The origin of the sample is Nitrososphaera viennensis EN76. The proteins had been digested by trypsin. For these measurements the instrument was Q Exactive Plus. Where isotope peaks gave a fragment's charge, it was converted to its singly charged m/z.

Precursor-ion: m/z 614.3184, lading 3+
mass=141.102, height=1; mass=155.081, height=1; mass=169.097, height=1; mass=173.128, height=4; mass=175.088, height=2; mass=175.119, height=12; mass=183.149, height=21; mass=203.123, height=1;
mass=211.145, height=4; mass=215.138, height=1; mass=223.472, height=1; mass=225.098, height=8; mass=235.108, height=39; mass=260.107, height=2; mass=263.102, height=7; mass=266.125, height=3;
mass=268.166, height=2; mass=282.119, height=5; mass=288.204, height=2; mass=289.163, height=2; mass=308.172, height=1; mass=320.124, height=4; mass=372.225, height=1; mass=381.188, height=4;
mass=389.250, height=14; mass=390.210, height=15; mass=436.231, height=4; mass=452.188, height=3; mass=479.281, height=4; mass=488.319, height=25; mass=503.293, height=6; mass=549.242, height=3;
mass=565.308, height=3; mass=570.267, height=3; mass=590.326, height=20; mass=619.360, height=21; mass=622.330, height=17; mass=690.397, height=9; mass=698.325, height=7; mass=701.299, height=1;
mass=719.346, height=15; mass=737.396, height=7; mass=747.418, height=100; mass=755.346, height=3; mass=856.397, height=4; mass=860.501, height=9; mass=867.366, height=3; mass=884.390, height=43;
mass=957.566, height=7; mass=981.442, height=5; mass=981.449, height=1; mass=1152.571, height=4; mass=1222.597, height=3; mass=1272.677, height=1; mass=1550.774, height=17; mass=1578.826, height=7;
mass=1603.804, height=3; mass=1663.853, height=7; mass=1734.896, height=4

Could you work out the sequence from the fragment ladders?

The neutral mass of the precursor (m/z 614.3184, 3+) is 1839.933 Da.

From a start of water plus a proton (19.018), the y ions read from the C-terminal end:
y1 175.119: +156.101 = R
y2 288.204: +113.085 = L/I
y3 389.250: +101.046 = T
y4 488.319: +99.069 = V
y5 619.360: +131.041 = M
y6 690.397: +71.037 = A
y7 747.418: +57.021 = G
y8 860.501: +113.083 = L/I
Last y ion to MH+: 980.44 = a gap, left open

Here is the b series, read from the N-terminus and starting from a proton (1.007):
b2 263.102: +262.095 = a gap that could be D + F, or M + M
b3 320.124: +57.022 = G
b5 570.267: +250.143 = a gap that could be H + L/I
b6 698.325: +128.058 = Q
b7 755.346: +57.021 = G
b8 884.390: +129.044 = E
b9 981.442: +97.052 = P

From these steps alone: [262.095]G[250.143]QGEPLGAMVTLR. L is written for L/I.

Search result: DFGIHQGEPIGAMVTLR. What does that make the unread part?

DF weighs 262.095, for the gap of 262.095.
IH weighs 250.143, for the gap of 250.143.
Whole peptide: calculated 1839.930 Da, measured 1839.933.

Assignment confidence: 0.99
Fragment ions: y1 +R (175.119) | y2 +L (288.204) | y3 +T (389.250) | y4 +V (488.319) | y5 +M (619.360) | y6 +A (690.397) | y7 +G (747.418) | y8 +I (860.501) | y9^2 +P (479.281) | b2 +DF (263.102) | b3 +G (320.124) | b5 +IH (570.267) | b6 +Q (698.325) | b7 +G (755.346) | b8 +E (884.390) | b9 +P (981.442) | y3-NH3 (372.225) | b8-NH3 (867.366) | a2 (235.108) | a8 (856.397) | internal PI-CO (183.149) | internal PI (211.145) | internal TL (215.138) | internal GAM (260.107) | internal HQ (266.125) | internal PIG (268.166) | internal GIH (308.172) | internal GIHQ (436.231) | internal HQGE (452.188)